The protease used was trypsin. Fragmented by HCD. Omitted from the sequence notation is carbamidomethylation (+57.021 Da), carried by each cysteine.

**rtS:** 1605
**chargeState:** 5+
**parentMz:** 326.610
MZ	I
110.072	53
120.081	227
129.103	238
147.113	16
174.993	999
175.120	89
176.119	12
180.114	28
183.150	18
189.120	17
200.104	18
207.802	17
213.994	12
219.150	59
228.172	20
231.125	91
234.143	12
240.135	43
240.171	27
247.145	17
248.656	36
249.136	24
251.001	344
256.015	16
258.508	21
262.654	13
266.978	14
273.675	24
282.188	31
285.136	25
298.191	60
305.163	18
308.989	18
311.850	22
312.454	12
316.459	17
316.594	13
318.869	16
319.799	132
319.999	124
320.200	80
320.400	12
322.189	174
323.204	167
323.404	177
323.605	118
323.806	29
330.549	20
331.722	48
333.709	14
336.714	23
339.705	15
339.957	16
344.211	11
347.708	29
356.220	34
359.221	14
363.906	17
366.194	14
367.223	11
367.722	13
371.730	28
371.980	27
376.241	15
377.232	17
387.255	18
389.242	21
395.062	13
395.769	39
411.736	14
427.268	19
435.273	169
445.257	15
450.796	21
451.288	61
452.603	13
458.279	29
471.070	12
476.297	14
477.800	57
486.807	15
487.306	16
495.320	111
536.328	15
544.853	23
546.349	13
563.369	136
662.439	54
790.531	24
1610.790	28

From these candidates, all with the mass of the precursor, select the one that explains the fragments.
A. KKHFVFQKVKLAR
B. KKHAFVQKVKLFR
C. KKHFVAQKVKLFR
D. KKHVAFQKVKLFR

It is C, KKHFVAQKVKLFR.

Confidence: very high, 99%
Peak labels: 110.072 is H immonium | 120.081 is F immonium | 129.103 is b2^2 | 175.120 is y1 | 189.120 is b3-NH3^2 | 240.171 is b2-NH3 | 262.654 is b4-NH3^2 | 273.675 is y4-NH3^2 | 282.188 is y4^2 | 305.163 is y2-NH3 | 322.189 is y2 | 323.204 is b8^3 | 330.549 is y8^3 | 331.722 is y5^2 | 347.708 is b6-NH3^2 | 356.220 is b6^2 | 377.232 is b3-NH3 | 387.255 is y6-NH3^2 | 395.769 is y6^2 | 411.736 is b7-NH3^2 | 427.268 is int VAQK | 435.273 is y3 | 451.288 is y7-NH3^2 | 458.279 is y11^3 | 486.807 is y8-NH3^2 | 487.306 is y8-NH3^2 M+1 | 495.320 is y8^2 | 544.853 is y9^2 | 563.369 is y4 | 662.439 is y5 | 790.531 is y6